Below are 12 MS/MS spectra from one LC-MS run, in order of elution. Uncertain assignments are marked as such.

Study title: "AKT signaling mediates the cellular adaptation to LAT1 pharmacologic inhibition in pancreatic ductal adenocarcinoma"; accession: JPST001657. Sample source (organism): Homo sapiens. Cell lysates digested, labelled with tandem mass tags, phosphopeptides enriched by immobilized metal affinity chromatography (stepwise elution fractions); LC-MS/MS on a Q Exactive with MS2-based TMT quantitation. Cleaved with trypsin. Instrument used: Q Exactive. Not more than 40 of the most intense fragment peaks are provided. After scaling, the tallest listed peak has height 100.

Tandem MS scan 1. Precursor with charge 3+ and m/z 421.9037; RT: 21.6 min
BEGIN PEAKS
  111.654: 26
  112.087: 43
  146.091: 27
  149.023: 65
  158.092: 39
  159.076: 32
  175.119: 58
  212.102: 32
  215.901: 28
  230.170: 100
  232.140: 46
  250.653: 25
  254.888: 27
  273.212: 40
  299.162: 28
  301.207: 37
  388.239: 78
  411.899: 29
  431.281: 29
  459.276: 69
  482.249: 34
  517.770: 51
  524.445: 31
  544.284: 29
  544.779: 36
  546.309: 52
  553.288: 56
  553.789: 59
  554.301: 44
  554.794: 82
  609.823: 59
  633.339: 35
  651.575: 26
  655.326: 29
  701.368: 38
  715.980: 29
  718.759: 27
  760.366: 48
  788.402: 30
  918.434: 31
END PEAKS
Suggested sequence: not identified

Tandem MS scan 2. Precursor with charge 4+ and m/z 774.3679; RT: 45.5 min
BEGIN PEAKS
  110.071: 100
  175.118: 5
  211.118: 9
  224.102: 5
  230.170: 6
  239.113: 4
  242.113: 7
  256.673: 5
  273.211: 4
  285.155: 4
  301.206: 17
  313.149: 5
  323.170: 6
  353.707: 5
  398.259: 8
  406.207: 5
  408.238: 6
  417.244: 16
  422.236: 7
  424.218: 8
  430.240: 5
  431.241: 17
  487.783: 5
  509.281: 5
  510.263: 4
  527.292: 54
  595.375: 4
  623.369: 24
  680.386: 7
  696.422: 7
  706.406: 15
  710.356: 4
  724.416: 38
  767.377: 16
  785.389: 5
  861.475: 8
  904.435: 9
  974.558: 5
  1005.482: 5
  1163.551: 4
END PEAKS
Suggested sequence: [+229.1629]-APPQTHLPSGASSGTGSASATHGGGS[+79.9663]PPGTR, 0.90
Modified residues: a TMT 6/10/11-plex tag on the N-terminus and phosphorylation on S26
Elemental formula: C122[13C]4H202N40[15N]O48P
Monoisotopic mass: 3093.4468 Da
Protein match: Large proline-rich protein BAG6 (BAG6, P46379)
Assigned peaks:
BEGIN PEAKS
  110.071: 100 <H immonium>
  175.118: 5 <y1>
  211.118: 9 <int TH-CO>
  224.102: 5 <int PSG-H2O>
  230.170: 6 <cleaved tag>
  239.113: 4 <int TH>
  242.113: 7 <int PSG>
  256.673: 5 <n/a>
  273.211: 4 <a1>
  285.155: 4 <n/a>
  301.206: 17 <b1>
  313.149: 5 <int PSGA>
  323.170: 6 <int PPQ>
  353.707: 5 <n/a>
  398.259: 8 <b2>
  406.207: 5 <n/a>
  408.238: 6 <n/a>
  417.244: 16 <n/a>
  422.236: 7 <b6-H2O++>
  424.218: 8 <int PPQT>
  430.240: 5 <y4>
  431.241: 17 <b6++>
  487.783: 5 <b7++>
  509.281: 5 <y5-H2O>
  510.263: 4 <y5-NH3>
  527.292: 54 <y5>
  595.375: 4 <a4>
  623.369: 24 <b4>
  680.386: 7 <n/a>
  696.422: 7 <a5>
  706.406: 15 <b5-H2O>
  710.356: 4 <y8-H3PO4>
  724.416: 38 <b5>
  767.377: 16 <y9-H3PO4>
  785.389: 5 <n/a>
  861.475: 8 <b6>
  904.435: 9 <y10-H3PO4>
  974.558: 5 <b7>
  1005.482: 5 <y11-H3PO4>
  1163.551: 4 <y13-H3PO4>
END PEAKS

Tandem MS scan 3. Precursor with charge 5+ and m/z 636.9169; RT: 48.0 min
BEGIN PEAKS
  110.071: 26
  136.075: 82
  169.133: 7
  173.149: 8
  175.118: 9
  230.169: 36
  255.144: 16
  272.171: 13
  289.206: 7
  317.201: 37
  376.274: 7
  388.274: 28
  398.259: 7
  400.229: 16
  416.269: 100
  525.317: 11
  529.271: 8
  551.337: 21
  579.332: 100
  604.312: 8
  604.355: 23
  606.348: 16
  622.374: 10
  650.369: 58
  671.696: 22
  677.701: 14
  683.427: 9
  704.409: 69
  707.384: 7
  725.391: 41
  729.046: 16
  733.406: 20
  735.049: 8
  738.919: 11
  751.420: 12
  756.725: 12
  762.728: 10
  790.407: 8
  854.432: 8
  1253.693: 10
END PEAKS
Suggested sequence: [+229.1629]-SVYATM[+15.9949]GDHENRS[+79.9663]PVK[+229.1629]EPVEQPR, 0.99
Modified residues: a TMT 6/10/11-plex tag on the N-terminus, oxidation on M6, phosphorylation on S13 and a TMT 6/10/11-plex tag on K16
Elemental formula: C127[13C]8H217N36[15N]2O46PS
Monoisotopic mass: 3179.5477 Da
Protein match: Msx2-interacting protein (SPEN, Q96T58)
Assigned peaks:
BEGIN PEAKS
  110.071: 26 <H immonium>
  136.075: 82 <Y immonium>
  169.133: 7 <n/a>
  173.149: 8 <n/a>
  175.118: 9 <y1>
  230.169: 36 <cleaved tag>
  255.144: 16 <y2-NH3>
  272.171: 13 <y2>
  289.206: 7 <a1>
  317.201: 37 <b1>
  376.274: 7 <n/a>
  388.274: 28 <a2>
  398.259: 7 <b2-H2O>
  400.229: 16 <y3>
  416.269: 100 <b2>
  525.317: 11 <n/a>
  529.271: 8 <y4>
  551.337: 21 <a3>
  579.332: 100 <b3>
  604.312: 8 <n/a>
  604.355: 23 <n/a>
  606.348: 16 <y8++>
  622.374: 10 <a4>
  650.369: 58 <b4>
  671.696: 22 <n/a>
  677.701: 14 <n/a>
  683.427: 9 <int PVK[+229.1629]E>
  704.409: 69 <y10++>
  707.384: 7 <y6-H2O>
  725.391: 41 <y6>
  729.046: 16 <n/a>
  733.406: 20 <b5-H2O>
  735.049: 8 <n/a>
  738.919: 11 <y11-H3PO4++>
  751.420: 12 <b5>
  756.725: 12 <n/a>
  762.728: 10 <n/a>
  790.407: 8 <n/a>
  854.432: 8 <y7>
  1253.693: 10 <n/a>
END PEAKS

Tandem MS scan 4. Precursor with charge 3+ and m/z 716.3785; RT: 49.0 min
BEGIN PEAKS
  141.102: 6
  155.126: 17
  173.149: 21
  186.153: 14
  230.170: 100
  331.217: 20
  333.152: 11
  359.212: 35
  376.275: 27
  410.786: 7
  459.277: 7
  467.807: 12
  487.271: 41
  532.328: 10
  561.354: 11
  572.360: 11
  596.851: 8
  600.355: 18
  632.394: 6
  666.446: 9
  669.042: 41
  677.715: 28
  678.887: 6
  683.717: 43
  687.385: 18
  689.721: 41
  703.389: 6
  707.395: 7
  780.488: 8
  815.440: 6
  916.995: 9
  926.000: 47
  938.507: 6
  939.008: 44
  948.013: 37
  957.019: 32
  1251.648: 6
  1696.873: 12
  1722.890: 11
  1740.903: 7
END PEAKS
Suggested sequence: [+229.1629]-EQLSTS[+79.9663]EENSK[+229.1629]K[+229.1629], 0.50; alternatively [+229.1629]-EQLST[+79.9663]SEENSK[+229.1629]K[+229.1629], 0.45
These differ only in where the modification sits.
Protein match: Alpha-S2-casein (CSN1S2, P02663)
Assigned peaks for the leading candidate:
BEGIN PEAKS
  141.102: 6 <n/a>
  155.126: 17 <n/a>
  173.149: 21 <n/a>
  186.153: 14 <n/a>
  230.170: 100 <cleaved tag>
  331.217: 20 <a1>
  333.152: 11 <n/a>
  359.212: 35 <b1>
  376.275: 27 <y1>
  410.786: 7 <y3++>
  459.277: 7 <a2>
  467.807: 12 <y4++>
  487.271: 41 <b2>
  532.328: 10 <y5++>
  561.354: 11 <n/a>
  572.360: 11 <a3>
  596.851: 8 <y6++>
  600.355: 18 <b3>
  632.394: 6 <n/a>
  666.446: 9 <n/a>
  669.042: 41 <n/a>
  677.715: 28 <n/a>
  678.887: 6 <n/a>
  683.717: 43 <precursor-H3PO4+++>
  687.385: 18 <b4>
  689.721: 41 <n/a>
  703.389: 6 <n/a>
  707.395: 7 <n/a>
  780.488: 8 <n/a>
  815.440: 6 <n/a>
  916.995: 9 <n/a>
  926.000: 47 <n/a>
  938.507: 6 <n/a>
  939.008: 44 <n/a>
  948.013: 37 <n/a>
  957.019: 32 <n/a>
  1251.648: 6 <n/a>
  1696.873: 12 <n/a>
  1722.890: 11 <n/a>
  1740.903: 7 <n/a>
END PEAKS

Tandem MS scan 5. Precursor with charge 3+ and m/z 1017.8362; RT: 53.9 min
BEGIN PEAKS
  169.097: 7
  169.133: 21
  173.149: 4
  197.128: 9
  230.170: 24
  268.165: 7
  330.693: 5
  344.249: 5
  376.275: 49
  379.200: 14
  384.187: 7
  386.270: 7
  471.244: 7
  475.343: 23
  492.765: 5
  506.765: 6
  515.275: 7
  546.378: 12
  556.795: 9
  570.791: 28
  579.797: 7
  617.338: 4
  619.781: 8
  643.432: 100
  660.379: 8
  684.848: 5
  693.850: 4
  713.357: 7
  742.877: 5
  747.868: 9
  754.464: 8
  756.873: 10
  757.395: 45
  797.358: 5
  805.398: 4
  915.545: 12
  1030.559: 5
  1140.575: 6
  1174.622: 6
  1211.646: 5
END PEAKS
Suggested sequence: [+229.1629]-RAC[+57.0215]AS[+79.9663]PSAQVEGSPVAGSDGSQPAVK[+229.1629], 0.99
Modified residues: a TMT 6/10/11-plex tag on the N-terminus, carbamidomethylation on C3, phosphorylation on S5 and a TMT 6/10/11-plex tag on K26
Elemental formula: C118[13C]8H210N35[15N]2O46PS
Monoisotopic mass: 3050.4898 Da
Protein match: Leucine-rich repeat and WD repeat-containing protein 1 (LRWD1, Q9UFC0)
Assigned peaks:
BEGIN PEAKS
  169.097: 7 <int PA>
  169.133: 21 <int PV-CO>
  173.149: 4 <n/a>
  197.128: 9 <int PV>
  230.170: 24 <cleaved tag>
  268.165: 7 <int PVA>
  330.693: 5 <n/a>
  344.249: 5 <n/a>
  376.275: 49 <y1>
  379.200: 14 <b5-H3PO4++>
  384.187: 7 <int PSAQ>
  386.270: 7 <b1>
  471.244: 7 <b7-H3PO4++>
  475.343: 23 <y2>
  492.765: 5 <n/a>
  506.765: 6 <b8-H3PO4++>
  515.275: 7 <n/a>
  546.378: 12 <y3>
  556.795: 9 <n/a>
  570.791: 28 <b9-H3PO4++>
  579.797: 7 <n/a>
  617.338: 4 <b3>
  619.781: 8 <b9++>
  643.432: 100 <y4>
  660.379: 8 <n/a>
  684.848: 5 <b11-H3PO4++>
  693.850: 4 <n/a>
  713.357: 7 <b12-H3PO4++>
  742.877: 5 <n/a>
  747.868: 9 <n/a>
  754.464: 8 <y5-NH3>
  756.873: 10 <b13-H3PO4++>
  757.395: 45 <b5-H3PO4>
  797.358: 5 <n/a>
  805.398: 4 <b14-H3PO4++>
  915.545: 12 <y7>
  1030.559: 5 <n/a>
  1140.575: 6 <b9-H3PO4>
  1174.622: 6 <y10>
  1211.646: 5 <n/a>
END PEAKS

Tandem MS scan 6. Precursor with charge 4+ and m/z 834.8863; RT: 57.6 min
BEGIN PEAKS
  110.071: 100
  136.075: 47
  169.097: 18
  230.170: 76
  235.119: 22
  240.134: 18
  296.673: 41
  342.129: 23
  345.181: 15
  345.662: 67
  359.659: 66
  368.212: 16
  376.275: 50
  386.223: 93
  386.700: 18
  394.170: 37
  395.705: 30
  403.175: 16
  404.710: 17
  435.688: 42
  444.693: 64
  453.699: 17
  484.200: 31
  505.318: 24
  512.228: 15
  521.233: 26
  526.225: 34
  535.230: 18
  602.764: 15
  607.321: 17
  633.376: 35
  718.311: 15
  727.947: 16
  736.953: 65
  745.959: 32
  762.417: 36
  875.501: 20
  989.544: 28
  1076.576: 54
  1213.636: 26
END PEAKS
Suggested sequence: [+229.1629]-SS[+79.9663]PHSTYYMGQSSSGGSIHSNLEQEK[+229.1629], 0.75; alternatively [+229.1629]-S[+79.9663]SPHSTYYMGQSSSGGSIHSNLEQEK[+229.1629], 0.25
These differ only in where the modification sits.
Protein match: Kinase D-interacting substrate of 220 kDa (KIDINS220, Q9ULH0)
Assigned peaks for the leading candidate:
BEGIN PEAKS
  110.071: 100 <H immonium>
  136.075: 47 <Y immonium>
  169.097: 18 <n/a>
  230.170: 76 <cleaved tag>
  235.119: 22 <int PH>
  240.134: 18 <n/a>
  296.673: 41 <n/a>
  342.129: 23 <n/a>
  345.181: 15 <n/a>
  345.662: 67 <n/a>
  359.659: 66 <b4++>
  368.212: 16 <n/a>
  376.275: 50 <y1>
  386.223: 93 <b2-H3PO4>
  386.700: 18 <n/a>
  394.170: 37 <b5-H2O++>
  395.705: 30 <n/a>
  403.175: 16 <b5++>
  404.710: 17 <b6-H3PO4++>
  435.688: 42 <n/a>
  444.693: 64 <b6-H2O++>
  453.699: 17 <b6++>
  484.200: 31 <b2>
  505.318: 24 <y2>
  512.228: 15 <n/a>
  521.233: 26 <n/a>
  526.225: 34 <b7-H2O++>
  535.230: 18 <b7++>
  602.764: 15 <n/a>
  607.321: 17 <y8++>
  633.376: 35 <y3>
  718.311: 15 <b4>
  727.947: 16 <n/a>
  736.953: 65 <n/a>
  745.959: 32 <n/a>
  762.417: 36 <y4>
  875.501: 20 <y5>
  989.544: 28 <y6>
  1076.576: 54 <y7>
  1213.636: 26 <y8>
END PEAKS

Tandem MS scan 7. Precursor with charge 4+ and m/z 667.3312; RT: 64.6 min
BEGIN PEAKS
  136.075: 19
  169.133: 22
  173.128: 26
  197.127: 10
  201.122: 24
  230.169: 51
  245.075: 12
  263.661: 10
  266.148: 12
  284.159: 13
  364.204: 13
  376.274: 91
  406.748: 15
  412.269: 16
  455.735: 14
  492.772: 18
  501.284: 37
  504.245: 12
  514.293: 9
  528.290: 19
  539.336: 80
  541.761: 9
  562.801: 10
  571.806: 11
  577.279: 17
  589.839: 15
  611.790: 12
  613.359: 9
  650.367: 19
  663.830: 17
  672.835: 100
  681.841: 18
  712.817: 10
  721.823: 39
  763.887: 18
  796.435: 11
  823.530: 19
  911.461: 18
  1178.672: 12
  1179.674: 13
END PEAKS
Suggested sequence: [+229.1629]-RTGS[+79.9663]NISGASSDISLDEQYK[+229.1629], 0.45; alternatively [+229.1629]-RT[+79.9663]GSNISGASSDISLDEQYK[+229.1629], 0.45
These differ only in where the modification sits.
Protein match: Oxysterol-binding protein 1 (OSBP, P22059)
Assigned peaks for the leading candidate:
BEGIN PEAKS
  136.075: 19 <Y immonium>
  169.133: 22 <n/a>
  173.128: 26 <int IS-CO>
  197.127: 10 <n/a>
  201.122: 24 <int IS>
  230.169: 51 <cleaved tag>
  245.075: 12 <int DE>
  263.661: 10 <n/a>
  266.148: 12 <n/a>
  284.159: 13 <n/a>
  364.204: 13 <b5-H3PO4++>
  376.274: 91 <y1>
  406.748: 15 <n/a>
  412.269: 16 <n/a>
  455.735: 14 <n/a>
  492.772: 18 <b8-H3PO4++>
  501.284: 37 <n/a>
  504.245: 12 <b7-H2O++>
  514.293: 9 <n/a>
  528.290: 19 <b9-H3PO4++>
  539.336: 80 <y2>
  541.761: 9 <b8++>
  562.801: 10 <n/a>
  571.806: 11 <b10-H3PO4++>
  577.279: 17 <b9++>
  589.839: 15 <n/a>
  611.790: 12 <b10-H2O++>
  613.359: 9 <b4-H3PO4>
  650.367: 19 <y3-NH3>
  663.830: 17 <n/a>
  672.835: 100 <b12-H3PO4++>
  681.841: 18 <n/a>
  712.817: 10 <b12-H2O++>
  721.823: 39 <b12++>
  763.887: 18 <n/a>
  796.435: 11 <y4>
  823.530: 19 <n/a>
  911.461: 18 <y5>
  1178.672: 12 <n/a>
  1179.674: 13 <n/a>
END PEAKS

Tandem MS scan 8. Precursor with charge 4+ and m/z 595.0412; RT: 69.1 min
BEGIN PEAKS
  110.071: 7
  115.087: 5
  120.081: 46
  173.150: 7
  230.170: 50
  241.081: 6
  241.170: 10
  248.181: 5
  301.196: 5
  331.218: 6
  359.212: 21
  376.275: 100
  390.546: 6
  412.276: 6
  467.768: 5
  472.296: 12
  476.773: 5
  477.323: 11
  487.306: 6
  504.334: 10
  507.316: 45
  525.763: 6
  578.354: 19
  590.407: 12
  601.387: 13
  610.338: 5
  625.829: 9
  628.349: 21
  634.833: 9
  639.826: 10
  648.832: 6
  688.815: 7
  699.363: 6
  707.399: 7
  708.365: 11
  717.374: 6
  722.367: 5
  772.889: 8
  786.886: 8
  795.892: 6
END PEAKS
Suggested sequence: [+229.1629]-EISS[+79.9663]PARPC[+57.0215]SFEEAMK[+229.1629], 0.75; alternatively [+229.1629]-EIS[+79.9663]SPARPC[+57.0215]SFEEAMK[+229.1629], 0.20
These differ only in where the modification sits.
Protein match: Nuclear factor of activated T-cells 5 (NFAT5, O94916)
Assigned peaks for the leading candidate:
BEGIN PEAKS
  110.071: 7 <n/a>
  115.087: 5 <n/a>
  120.081: 46 <F immonium>
  173.150: 7 <n/a>
  230.170: 50 <cleaved tag>
  241.081: 6 <n/a>
  241.170: 10 <n/a>
  248.181: 5 <n/a>
  301.196: 5 <n/a>
  331.218: 6 <a1>
  359.212: 21 <b1>
  376.275: 100 <y1>
  390.546: 6 <n/a>
  412.276: 6 <n/a>
  467.768: 5 <n/a>
  472.296: 12 <b2>
  476.773: 5 <b7-H3PO4++>
  477.323: 11 <n/a>
  487.306: 6 <n/a>
  504.334: 10 <n/a>
  507.316: 45 <y2>
  525.763: 6 <b7++>
  578.354: 19 <y3>
  590.407: 12 <n/a>
  601.387: 13 <n/a>
  610.338: 5 <n/a>
  625.829: 9 <n/a>
  628.349: 21 <b4-H3PO4>
  634.833: 9 <n/a>
  639.826: 10 <n/a>
  648.832: 6 <b10-H3PO4++>
  688.815: 7 <b10-H2O++>
  699.363: 6 <n/a>
  707.399: 7 <y4>
  708.365: 11 <n/a>
  717.374: 6 <n/a>
  722.367: 5 <b11-H3PO4++>
  772.889: 8 <n/a>
  786.886: 8 <b12-H3PO4++>
  795.892: 6 <n/a>
END PEAKS

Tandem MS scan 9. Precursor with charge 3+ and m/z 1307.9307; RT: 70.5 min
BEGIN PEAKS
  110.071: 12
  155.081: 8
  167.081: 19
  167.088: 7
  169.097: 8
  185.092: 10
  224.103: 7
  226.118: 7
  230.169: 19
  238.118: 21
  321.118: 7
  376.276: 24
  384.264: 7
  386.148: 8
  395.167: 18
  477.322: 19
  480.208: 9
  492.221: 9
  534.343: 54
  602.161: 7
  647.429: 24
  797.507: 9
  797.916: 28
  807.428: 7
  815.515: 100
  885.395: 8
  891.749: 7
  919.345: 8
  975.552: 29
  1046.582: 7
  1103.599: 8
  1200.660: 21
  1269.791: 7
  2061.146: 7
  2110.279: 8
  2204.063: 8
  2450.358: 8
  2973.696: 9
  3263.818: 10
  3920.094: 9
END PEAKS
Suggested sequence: [+42.0106]-AEPSAATQSHSISSSSFGAEPSAPGGGGS[+79.9663]PGAC[+57.0215]PALGTK[+229.1629], 0.85
Modified residues: acetylation on the N-terminus, phosphorylation on S29, carbamidomethylation on C33 and a TMT 6/10/11-plex tag on K39
Elemental formula: C158[13C]4H255N45[15N]O63PS
Monoisotopic mass: 3920.7727 Da
Protein match: Reticulon-3 (RTN3, O95197)
Assigned peaks:
BEGIN PEAKS
  110.071: 12 <H immonium>
  155.081: 8 <int PG>
  167.081: 19 <int PS-H2O>
  167.088: 7 <n/a>
  169.097: 8 <int AP>
  185.092: 10 <int PS>
  224.103: 7 <n/a>
  226.118: 7 <int APG>
  230.169: 19 <cleaved tag>
  238.118: 21 <n/a>
  321.118: 7 <n/a>
  376.276: 24 <y1>
  384.264: 7 <n/a>
  386.148: 8 <int PGAC[+57.0215]>
  395.167: 18 <n/a>
  477.322: 19 <y2>
  480.208: 9 <b5-H2O>
  492.221: 9 <n/a>
  534.343: 54 <y3>
  602.161: 7 <n/a>
  647.429: 24 <y4>
  797.507: 9 <y6-H2O>
  797.916: 28 <y16-H3PO4++>
  807.428: 7 <n/a>
  815.515: 100 <y6>
  885.395: 8 <b9>
  891.749: 7 <n/a>
  919.345: 8 <n/a>
  975.552: 29 <y7>
  1046.582: 7 <y8>
  1103.599: 8 <y9>
  1200.660: 21 <y10>
  1269.791: 7 <n/a>
  2061.146: 7 <n/a>
  2110.279: 8 <n/a>
  2204.063: 8 <n/a>
  2450.358: 8 <n/a>
  2973.696: 9 <n/a>
  3263.818: 10 <n/a>
  3920.094: 9 <n/a>
END PEAKS

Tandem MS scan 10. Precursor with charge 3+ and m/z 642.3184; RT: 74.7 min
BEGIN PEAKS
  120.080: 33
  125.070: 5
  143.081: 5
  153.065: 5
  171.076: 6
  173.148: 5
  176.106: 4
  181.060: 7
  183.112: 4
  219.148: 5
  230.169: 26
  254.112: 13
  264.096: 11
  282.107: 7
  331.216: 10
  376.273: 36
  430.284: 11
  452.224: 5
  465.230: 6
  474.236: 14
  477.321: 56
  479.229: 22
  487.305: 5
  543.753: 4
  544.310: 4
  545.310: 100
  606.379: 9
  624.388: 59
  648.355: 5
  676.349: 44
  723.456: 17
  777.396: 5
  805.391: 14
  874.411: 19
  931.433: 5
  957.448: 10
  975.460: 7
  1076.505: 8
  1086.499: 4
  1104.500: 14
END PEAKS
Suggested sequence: [+229.1629]-TVDMES[+79.9663]TEVFTK[+229.1629], 0.80; alternatively [+229.1629]-TVDMEST[+79.9663]EVFTK[+229.1629], 0.20
These differ only in where the modification sits.
Protein match: Alpha-S2-casein (CSN1S2, P02663)
Assigned peaks for the leading candidate:
BEGIN PEAKS
  120.080: 33 <F immonium>
  125.070: 5 <n/a>
  143.081: 5 <n/a>
  153.065: 5 <n/a>
  171.076: 6 <n/a>
  173.148: 5 <n/a>
  176.106: 4 <n/a>
  181.060: 7 <n/a>
  183.112: 4 <n/a>
  219.148: 5 <n/a>
  230.169: 26 <cleaved tag>
  254.112: 13 <n/a>
  264.096: 11 <n/a>
  282.107: 7 <n/a>
  331.216: 10 <b1>
  376.273: 36 <y1>
  430.284: 11 <b2>
  452.224: 5 <n/a>
  465.230: 6 <n/a>
  474.236: 14 <n/a>
  477.321: 56 <y2>
  479.229: 22 <n/a>
  487.305: 5 <n/a>
  543.753: 4 <n/a>
  544.310: 4 <n/a>
  545.310: 100 <b3>
  606.379: 9 <y3-H2O>
  624.388: 59 <y3>
  648.355: 5 <a4>
  676.349: 44 <b4>
  723.456: 17 <y4>
  777.396: 5 <a5>
  805.391: 14 <b5>
  874.411: 19 <b6-H3PO4>
  931.433: 5 <n/a>
  957.448: 10 <n/a>
  975.460: 7 <b7-H3PO4>
  1076.505: 8 <n/a>
  1086.499: 4 <n/a>
  1104.500: 14 <b8-H3PO4>
END PEAKS

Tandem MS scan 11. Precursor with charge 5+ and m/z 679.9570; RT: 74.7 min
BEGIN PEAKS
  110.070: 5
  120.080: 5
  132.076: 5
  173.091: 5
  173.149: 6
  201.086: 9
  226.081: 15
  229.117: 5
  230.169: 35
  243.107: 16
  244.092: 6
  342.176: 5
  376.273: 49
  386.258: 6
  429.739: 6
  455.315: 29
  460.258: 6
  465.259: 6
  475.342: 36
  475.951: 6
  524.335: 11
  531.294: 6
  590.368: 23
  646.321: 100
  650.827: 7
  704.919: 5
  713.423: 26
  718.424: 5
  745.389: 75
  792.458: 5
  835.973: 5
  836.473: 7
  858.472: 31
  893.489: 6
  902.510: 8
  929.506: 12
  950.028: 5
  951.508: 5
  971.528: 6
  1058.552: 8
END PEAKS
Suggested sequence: [+229.1629]-TEADVLAENQVLDSSAPK[+229.1629]S[+79.9663]PSQDVK[+229.1629], 0.95
Modified residues: a TMT 6/10/11-plex tag on the N-terminus, a TMT 6/10/11-plex tag on K18, phosphorylation on S19 and a TMT 6/10/11-plex tag on K25
Elemental formula: C134[13C]12H243N33[15N]3O53P
Monoisotopic mass: 3394.7477 Da
Protein match: FMR1-interacting protein NUFIP1 (NUFIP1, Q9UHK0)
Assigned peaks:
BEGIN PEAKS
  110.070: 5 <n/a>
  120.080: 5 <n/a>
  132.076: 5 <n/a>
  173.091: 5 <int EA-CO>
  173.149: 6 <n/a>
  201.086: 9 <int EA>
  226.081: 15 <int EN-H2O>
  229.117: 5 <int LD>
  230.169: 35 <cleaved tag>
  243.107: 16 <int NQ>
  244.092: 6 <int EN>
  342.176: 5 <int NQV>
  376.273: 49 <y1>
  386.258: 6 <n/a>
  429.739: 6 <n/a>
  455.315: 29 <int PK[+229.1629]>
  460.258: 6 <b2>
  465.259: 6 <n/a>
  475.342: 36 <y2>
  475.951: 6 <n/a>
  524.335: 11 <n/a>
  531.294: 6 <b3>
  590.368: 23 <y3>
  646.321: 100 <b4>
  650.827: 7 <n/a>
  704.919: 5 <n/a>
  713.423: 26 <y9-H3PO4++>
  718.424: 5 <y4>
  745.389: 75 <b5>
  792.458: 5 <y11-H3PO4++>
  835.973: 5 <y12-H3PO4++>
  836.473: 7 <y12-H3PO4++ isotope>
  858.472: 31 <b6>
  893.489: 6 <y13-H3PO4++>
  902.510: 8 <y6>
  929.506: 12 <b7>
  950.028: 5 <y14-H3PO4++>
  951.508: 5 <n/a>
  971.528: 6 <y7-H3PO4>
  1058.552: 8 <b8>
END PEAKS

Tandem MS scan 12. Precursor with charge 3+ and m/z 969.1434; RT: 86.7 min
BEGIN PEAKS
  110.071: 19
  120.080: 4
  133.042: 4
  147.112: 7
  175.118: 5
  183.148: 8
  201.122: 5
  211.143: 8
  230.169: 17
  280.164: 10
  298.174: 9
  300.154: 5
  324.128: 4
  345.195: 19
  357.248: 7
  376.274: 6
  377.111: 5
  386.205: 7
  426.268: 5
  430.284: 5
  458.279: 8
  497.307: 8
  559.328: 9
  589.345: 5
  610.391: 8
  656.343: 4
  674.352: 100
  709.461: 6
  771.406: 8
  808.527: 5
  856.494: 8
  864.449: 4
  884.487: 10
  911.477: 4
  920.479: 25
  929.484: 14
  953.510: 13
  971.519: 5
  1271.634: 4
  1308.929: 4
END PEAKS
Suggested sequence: none found